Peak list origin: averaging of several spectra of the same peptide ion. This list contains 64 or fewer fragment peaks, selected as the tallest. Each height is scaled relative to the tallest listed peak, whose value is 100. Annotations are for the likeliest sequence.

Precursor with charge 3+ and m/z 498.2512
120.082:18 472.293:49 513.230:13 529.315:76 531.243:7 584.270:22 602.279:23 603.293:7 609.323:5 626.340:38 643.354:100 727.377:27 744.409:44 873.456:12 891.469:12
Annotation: 472.293: y(4), 529.315: y(5) +G, 643.354: y(6) +N, 744.409: y(7) +T, 891.469: y(8) +F, 531.243: b(6), 602.279: b(7) +A, 727.377: y(7)-NH3, 873.456: y(8)-H2O, 513.230: b(6)-H2O, 584.270: b(7)-H2O, 120.082: Imm-F
Likeliest peptide: ASATEAAFTNGPSLR
Match probability: 90%
Elemental formula: C63H101N19O23
Calculated mass: 1491.7318 Da
Intensity explained: 89%
Bonds covered: 6 of 14
Residues the ladder does not order: A1-A6, P12-R15

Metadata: The sample under study is from Zea mays. Fragmentation was carried out by CID.